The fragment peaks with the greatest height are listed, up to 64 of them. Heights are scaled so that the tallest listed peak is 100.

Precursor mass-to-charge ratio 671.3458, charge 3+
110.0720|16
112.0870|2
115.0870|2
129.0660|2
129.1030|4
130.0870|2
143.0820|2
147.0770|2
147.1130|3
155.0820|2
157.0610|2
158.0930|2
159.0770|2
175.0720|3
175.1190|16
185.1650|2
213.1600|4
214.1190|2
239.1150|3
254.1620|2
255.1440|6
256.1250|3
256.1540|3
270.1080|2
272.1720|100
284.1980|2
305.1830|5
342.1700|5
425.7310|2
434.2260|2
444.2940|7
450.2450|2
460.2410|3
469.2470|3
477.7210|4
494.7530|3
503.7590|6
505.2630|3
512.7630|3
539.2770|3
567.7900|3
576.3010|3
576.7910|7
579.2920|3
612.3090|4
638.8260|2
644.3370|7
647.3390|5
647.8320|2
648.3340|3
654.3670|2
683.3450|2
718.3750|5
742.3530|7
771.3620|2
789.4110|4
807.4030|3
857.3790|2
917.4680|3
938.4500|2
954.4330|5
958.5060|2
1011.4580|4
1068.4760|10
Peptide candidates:
  HTSRPSLASSAGAAAAAAESAK: 99%
Modifications: none
Chemical formula: C82H138N28O31
Precursor mass error: +3.6 ppm
Share of listed intensity explained: 33%
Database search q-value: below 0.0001
Residues the ladder does not order: H1-T2, S3-A8, S20-A21
Ion assignments: 110.0720: immonium H; 112.0870: immonium R-NH3; 129.1030: y1-H2O; 130.0870: y1-NH3; 147.1130: y1; 214.1190: internal AAA; 239.1150: b2; 305.1830: y3; 425.7310: b8++; 434.2260: y4; 460.2410: b9-H2O++; 469.2470: b9++; 494.7530: y12++; 503.7590: b10-H2O++; 505.2630: y5; 512.7630: b10++; 539.2770: b11-H2O++; 567.7900: b12-H2O++; 576.3010: y6; 576.7910: b12++; 612.3090: b13++; 638.8260: b14-H2O++; 647.3390: y7; 647.8320: b14++; 648.3340: b14++ iso1; 683.3450: b15++; 718.3750: y8; 789.4110: y9; 917.4680: y11

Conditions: The biological source of the sample is Neurospora crassa. Experimental condition: strain: FGSC 2489; genotype: wild type; medium: Vogel's salts, pre-grown on 2% sucrose; treatment: cellobiose; dose: 0.5%; time: 2 minute. Enzyme: trypsin. Analysis was carried out on Q Exactive.